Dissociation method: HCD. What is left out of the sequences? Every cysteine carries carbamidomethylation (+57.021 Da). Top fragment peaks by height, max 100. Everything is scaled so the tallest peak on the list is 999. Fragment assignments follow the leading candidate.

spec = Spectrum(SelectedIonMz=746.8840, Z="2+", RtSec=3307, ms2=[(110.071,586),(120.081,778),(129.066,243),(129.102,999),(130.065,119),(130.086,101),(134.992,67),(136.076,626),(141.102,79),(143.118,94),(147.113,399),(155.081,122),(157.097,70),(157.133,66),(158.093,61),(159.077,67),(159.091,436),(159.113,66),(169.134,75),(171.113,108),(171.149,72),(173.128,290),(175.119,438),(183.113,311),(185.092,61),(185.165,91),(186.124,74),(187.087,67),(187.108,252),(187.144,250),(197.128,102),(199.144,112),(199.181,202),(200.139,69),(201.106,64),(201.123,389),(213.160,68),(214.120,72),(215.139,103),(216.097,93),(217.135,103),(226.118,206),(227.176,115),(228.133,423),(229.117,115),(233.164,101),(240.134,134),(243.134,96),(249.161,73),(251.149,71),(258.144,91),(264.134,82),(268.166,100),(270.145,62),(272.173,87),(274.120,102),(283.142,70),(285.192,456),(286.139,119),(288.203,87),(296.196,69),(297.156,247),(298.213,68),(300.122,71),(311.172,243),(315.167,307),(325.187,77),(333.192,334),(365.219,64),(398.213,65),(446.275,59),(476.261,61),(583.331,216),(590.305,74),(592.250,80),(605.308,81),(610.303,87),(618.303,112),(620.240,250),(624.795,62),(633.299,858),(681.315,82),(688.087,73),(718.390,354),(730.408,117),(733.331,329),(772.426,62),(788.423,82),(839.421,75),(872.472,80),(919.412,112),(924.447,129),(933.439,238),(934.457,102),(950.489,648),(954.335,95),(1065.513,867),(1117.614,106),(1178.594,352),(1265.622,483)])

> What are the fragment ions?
[(129.102, "y1-H2O"), (1065.513, "y8"), (120.081, "immonium F"), (950.489, "y7"), (136.076, "immonium Y"), (110.071, "immonium H"), (1265.622, "y10"), (159.091, "immonium W"), (228.133, "b3"), (147.113, "y1"), (1178.594, "y9"), (333.192, "y2"), (315.167, "b4"), (297.156, "b4-H2O"), (129.066, "b2"), (583.331, "y4"), (240.134, "internal-AVS-H2O"), (286.139, "internal-LDG"), (730.408, "y5"), (130.086, "y1-NH3"), (258.144, "internal-AVS"), (200.139, "a3"), (446.275, "y3")]

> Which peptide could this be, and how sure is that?
GAVSLDGYFHLWK, 0.99

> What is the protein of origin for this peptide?
DDB1- and CUL4-associated factor 12 (DCAF12, Q5T6F0), residues 268 to 280; the same sequence is also encoded elsewhere (other genes: 2).

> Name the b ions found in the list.
b2, b3 and b4.

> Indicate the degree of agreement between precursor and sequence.
Compared with the calculated m/z (746.8828), the error amounts to +1.6 ppm.

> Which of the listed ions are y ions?
y1, y2, y3, y4, y5, y7, y8, y9 and y10.